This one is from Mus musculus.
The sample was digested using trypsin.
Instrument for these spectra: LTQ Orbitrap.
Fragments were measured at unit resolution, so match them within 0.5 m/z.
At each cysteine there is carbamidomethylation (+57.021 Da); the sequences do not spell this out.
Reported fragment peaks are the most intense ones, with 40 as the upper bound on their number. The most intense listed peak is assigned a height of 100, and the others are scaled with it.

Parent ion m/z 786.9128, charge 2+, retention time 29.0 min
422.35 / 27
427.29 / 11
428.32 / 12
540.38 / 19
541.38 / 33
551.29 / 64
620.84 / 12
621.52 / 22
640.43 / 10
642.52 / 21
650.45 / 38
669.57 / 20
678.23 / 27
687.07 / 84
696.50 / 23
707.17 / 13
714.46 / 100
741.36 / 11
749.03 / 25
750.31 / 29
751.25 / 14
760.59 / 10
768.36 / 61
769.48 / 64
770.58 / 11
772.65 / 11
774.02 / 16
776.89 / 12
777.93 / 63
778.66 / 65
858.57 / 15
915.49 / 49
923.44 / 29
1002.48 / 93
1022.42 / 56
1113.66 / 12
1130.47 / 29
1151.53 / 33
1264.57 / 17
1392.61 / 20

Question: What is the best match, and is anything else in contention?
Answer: {"SINQQSGAHVELQR(+6.02)": "99%"}

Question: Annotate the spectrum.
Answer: {"1002.48": "y9", "687.07": "y12++", "551.29": "y4", "777.93": "prec-H2O++", "768.36": "b8-H2O", "1022.42": "b10", "915.49": "y8", "650.45": "y5", "1151.53": "b11", "1130.47": "y10", "923.44": "b9", "422.35": "y3", "1392.61": "b13", "1264.57": "b12", "858.57": "y7", "620.84": "y11-H2O++", "640.43": "b6-H2O"}

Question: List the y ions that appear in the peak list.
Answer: y3, y4, y5, y7, y8, y9, y10 and y12.

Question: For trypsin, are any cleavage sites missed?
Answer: No missed cleavages.

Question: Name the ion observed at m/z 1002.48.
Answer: Peak m/z 1002.48 -> y9: the last 9 residues (SGAHVELQR), charge 1+.